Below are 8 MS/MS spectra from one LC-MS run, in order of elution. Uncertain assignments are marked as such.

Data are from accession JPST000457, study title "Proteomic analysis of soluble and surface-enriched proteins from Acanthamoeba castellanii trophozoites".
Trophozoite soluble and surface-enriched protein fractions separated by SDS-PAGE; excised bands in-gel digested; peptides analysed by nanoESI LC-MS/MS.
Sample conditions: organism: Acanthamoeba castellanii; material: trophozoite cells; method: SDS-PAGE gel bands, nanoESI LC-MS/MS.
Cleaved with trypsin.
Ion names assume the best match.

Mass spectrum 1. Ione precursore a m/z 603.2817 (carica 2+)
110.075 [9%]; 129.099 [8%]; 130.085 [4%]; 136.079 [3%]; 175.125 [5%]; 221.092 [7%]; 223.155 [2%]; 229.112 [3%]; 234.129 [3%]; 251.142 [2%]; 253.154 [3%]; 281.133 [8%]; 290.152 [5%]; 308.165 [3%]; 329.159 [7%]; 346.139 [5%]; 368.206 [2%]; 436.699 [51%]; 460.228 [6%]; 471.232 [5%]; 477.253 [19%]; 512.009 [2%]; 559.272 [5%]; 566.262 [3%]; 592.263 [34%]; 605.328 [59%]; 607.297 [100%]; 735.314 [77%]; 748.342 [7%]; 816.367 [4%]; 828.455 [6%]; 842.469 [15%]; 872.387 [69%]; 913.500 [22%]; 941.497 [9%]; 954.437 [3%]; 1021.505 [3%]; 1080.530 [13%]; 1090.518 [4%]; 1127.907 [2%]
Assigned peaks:
| m/z | ion |
|---|---|
| 592.263 | y5 |
| 735.314 | y6 |
| 872.387 | y7 |
| 436.699 | y7++ |
| 221.092 | b2 |
| 471.232 | b4 |
| 816.367 | b7 |
Proposed peptide: YGIHE[Methyl]DSTNR
Certainty: very likely

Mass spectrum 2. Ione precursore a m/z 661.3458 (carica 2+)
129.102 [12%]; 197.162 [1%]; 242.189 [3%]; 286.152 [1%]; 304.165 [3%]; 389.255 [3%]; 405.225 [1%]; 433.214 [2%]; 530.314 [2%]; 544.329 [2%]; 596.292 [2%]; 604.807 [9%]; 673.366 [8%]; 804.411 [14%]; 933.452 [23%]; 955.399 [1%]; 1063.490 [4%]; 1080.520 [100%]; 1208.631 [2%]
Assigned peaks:
| m/z | ion |
|---|---|
| 530.314 | y4 |
| 673.366 | y5 |
| 804.411 | y6 |
| 933.452 | y7 |
| 1080.520 | y8 |
| 1208.631 | y9 |
| 604.807 | y9++ |
| 242.189 | b2 |
| 389.255 | b3 |
| 1063.490 | y8-NH3 |
| 596.292 | y9-NH3++ |
Proposed peptide: IKFEME[Methyl]QNLR
Certainty: likely
Other contenders: IKFEMEQNLR[Methyl], long shot
The peaks do not settle the modification site.

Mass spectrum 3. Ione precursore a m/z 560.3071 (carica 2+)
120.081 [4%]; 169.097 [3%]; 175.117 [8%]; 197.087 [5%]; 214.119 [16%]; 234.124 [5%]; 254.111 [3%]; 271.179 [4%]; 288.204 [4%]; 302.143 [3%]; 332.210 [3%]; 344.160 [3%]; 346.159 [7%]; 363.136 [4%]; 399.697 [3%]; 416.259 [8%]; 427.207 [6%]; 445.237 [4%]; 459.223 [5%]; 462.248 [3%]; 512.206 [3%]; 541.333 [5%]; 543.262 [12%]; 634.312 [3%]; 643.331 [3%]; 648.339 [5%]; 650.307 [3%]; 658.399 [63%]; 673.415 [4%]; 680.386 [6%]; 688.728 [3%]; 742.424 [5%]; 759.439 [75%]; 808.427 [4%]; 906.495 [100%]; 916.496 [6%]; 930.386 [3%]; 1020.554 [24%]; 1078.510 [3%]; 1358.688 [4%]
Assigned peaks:
| m/z | ion |
|---|---|
| 175.117 | y1 |
| 288.204 | y2 |
| 416.259 | y3 |
| 658.399 | y5 |
| 759.439 | y6 |
| 906.495 | y7 |
| 1020.554 | y8 |
| 214.119 | b2 |
| 271.179 | y2-NH3 |
| 445.237 | y7-NH3++ |
| 344.160 | b3-NH3 |
| 120.081 | immonium F |
Proposed peptide: VNFTVE[Methyl]QIR
Certainty: very likely

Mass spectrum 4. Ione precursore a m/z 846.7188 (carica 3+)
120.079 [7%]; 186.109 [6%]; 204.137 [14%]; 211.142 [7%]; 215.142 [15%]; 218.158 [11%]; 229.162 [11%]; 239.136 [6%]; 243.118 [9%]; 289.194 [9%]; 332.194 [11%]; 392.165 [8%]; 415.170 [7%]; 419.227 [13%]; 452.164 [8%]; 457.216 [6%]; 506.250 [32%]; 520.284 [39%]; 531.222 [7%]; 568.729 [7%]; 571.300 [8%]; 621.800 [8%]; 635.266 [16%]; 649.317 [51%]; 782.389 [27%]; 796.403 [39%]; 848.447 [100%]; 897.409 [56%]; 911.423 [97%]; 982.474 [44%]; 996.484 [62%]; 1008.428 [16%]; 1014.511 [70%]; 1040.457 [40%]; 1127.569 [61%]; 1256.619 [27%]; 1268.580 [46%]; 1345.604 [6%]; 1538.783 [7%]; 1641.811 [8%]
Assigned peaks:
| m/z | ion |
|---|---|
| 204.137 | y2 |
| 332.194 | y4 |
| 419.227 | y5 |
| 649.317 | y7 |
| 911.423 | y9 |
| 1040.457 | y10 |
| 1127.569 | b9 |
| 1256.619 | b10 |
| 996.484 | b8-H2O |
| 531.222 | ETYH internal |
| 120.079 | immonium F |
Proposed peptide: E[Methyl]IETYHNLLEGGQEDFE[Methyl]SSGAGK
Certainty: long shot
Other contenders: EIE[Methyl]TYHNLLEGGQEDFE[Methyl]SSGAGK, long shot
The peaks do not settle the modification site.

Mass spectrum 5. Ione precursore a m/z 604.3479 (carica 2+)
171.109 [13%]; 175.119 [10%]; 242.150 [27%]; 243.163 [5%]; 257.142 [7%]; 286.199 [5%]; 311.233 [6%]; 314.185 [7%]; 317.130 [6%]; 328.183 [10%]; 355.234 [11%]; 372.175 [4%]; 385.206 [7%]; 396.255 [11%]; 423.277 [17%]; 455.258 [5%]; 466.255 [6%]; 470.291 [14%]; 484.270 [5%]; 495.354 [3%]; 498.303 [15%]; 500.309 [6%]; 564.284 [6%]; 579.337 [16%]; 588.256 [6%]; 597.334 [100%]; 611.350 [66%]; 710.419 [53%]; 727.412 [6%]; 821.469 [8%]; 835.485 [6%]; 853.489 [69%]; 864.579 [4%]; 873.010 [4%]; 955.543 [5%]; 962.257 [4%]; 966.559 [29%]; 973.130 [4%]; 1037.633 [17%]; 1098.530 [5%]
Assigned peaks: -
Proposed peptide: none found

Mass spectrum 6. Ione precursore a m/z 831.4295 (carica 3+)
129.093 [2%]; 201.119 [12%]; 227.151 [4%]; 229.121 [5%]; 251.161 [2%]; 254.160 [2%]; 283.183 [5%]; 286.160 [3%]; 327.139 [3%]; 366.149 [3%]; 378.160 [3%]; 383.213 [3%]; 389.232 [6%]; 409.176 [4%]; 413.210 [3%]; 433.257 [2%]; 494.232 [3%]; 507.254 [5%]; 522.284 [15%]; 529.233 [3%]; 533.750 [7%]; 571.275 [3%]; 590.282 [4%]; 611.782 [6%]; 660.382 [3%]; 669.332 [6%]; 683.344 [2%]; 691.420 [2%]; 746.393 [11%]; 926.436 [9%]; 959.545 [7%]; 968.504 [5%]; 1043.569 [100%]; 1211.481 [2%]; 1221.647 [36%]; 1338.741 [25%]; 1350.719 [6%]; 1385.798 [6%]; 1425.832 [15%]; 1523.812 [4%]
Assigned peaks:
| m/z | ion |
|---|---|
| 389.232 | y3 |
| 746.393 | y6 |
| 1043.569 | y9 |
| 522.284 | y9++ |
| 1338.741 | y12 |
| 229.121 | b2 |
| 968.504 | y17-H2O++ |
| 201.119 | a2 |
Proposed peptide: DIGPGVYDIHSPVVPTVDEIVE[Methyl]K
Certainty: long shot
Other contenders: DIGPGVYDIHSPVVPTVDE[Methyl]IVEK, long shot
The peaks do not settle the modification site.

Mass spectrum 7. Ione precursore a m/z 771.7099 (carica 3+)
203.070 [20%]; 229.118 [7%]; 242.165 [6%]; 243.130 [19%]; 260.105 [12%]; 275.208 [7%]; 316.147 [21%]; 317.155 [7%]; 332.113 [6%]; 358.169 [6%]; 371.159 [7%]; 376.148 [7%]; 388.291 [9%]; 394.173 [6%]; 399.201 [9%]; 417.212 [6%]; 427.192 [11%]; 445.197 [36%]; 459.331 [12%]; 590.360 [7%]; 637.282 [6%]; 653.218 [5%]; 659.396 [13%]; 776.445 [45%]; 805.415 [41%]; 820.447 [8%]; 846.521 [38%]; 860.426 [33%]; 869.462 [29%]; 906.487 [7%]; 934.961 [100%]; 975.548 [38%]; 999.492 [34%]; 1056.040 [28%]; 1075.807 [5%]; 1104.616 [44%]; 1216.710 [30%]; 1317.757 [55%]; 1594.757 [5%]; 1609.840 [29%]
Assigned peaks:
| m/z | ion |
|---|---|
| 275.208 | y2 |
| 388.291 | y3 |
| 459.331 | y4 |
| 590.360 | y5 |
| 846.521 | y7 |
| 975.548 | y8 |
| 1216.710 | y10 |
| 1317.757 | y11 |
| 1609.840 | y13 |
| 805.415 | y13++ |
| 869.462 | y14++ |
| 934.961 | y15++ |
| 999.492 | y16++ |
| 1056.040 | y17++ |
| 316.147 | b3 |
| 445.197 | b4 |
| 229.118 | DL internal |
| 260.105 | MQ internal |
Proposed peptide: SDLEMQYETLQEE[Methyl]LMALKK
Certainty: likely
Other contenders: SDLEMQYETLQE[Methyl]ELMALKK, long shot
The peaks do not settle the modification site.

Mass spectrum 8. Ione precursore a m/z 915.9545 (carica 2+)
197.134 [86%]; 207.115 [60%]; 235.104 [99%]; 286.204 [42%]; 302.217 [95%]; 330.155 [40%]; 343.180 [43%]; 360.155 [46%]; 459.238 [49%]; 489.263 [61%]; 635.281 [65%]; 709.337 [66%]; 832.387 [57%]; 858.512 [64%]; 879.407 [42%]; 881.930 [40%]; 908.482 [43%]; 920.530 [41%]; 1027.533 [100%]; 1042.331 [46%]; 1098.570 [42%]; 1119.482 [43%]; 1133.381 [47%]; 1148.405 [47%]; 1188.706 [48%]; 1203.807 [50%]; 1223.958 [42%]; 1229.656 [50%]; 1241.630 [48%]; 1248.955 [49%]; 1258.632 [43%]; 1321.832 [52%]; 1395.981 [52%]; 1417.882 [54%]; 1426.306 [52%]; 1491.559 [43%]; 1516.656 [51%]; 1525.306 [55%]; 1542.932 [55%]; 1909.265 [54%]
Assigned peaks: -
Proposed peptide: not identified